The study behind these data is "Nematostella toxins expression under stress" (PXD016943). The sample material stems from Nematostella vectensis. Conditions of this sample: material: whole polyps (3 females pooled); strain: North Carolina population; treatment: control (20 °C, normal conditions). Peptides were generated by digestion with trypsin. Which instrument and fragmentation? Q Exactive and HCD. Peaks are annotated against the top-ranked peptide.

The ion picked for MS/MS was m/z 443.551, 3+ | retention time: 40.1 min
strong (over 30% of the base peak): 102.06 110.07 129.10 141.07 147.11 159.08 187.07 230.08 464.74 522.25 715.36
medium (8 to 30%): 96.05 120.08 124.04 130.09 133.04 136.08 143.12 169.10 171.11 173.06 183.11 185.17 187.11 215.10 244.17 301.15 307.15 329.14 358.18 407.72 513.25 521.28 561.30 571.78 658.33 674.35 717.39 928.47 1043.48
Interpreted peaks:
- y1 +K, 147.11
- y2 +C[+57.0215], 307.15
- y4 +TL, 521.28
- y5 +H, 658.33
- y6 +G, 715.36
- y6 2+, 358.18
- y7 2+ +V, 407.72
- y9 +GG, 928.47
- y9 2+, 464.74
- y10 2+ +D, 522.25
- y11 2+ +V, 571.78
- b2 +GE, 187.07
- y1-H2O, 129.10
- y1-NH3, 130.09
- y10-H2O 2+, 513.25
- a2, 159.08
- int(DG), 173.06
- int(VD-CO), 187.11
- int(VD), 215.10
- int(DGG), 230.08
- int(VDGG), 329.14
- imm E, 102.06
- imm H, 110.07
- imm C(cam), 133.04
Peptide: GEVDGGVGHTLC[+57.0215]K
Estimated probability: 0.99
Modified residues: carbamidomethylation on C12
Monoisotopic mass: 1327.6190 Da
Explained intensity: 71%
Bonds covered: 9 of 12
From protein: UspA domain-containing protein (NEMVEDRAFT_v1g197410, A7RI05)
Residues: 104-116
Taxon: Nematostella vectensis
Order not fixed by the main ion series: G1-E2, T10-L11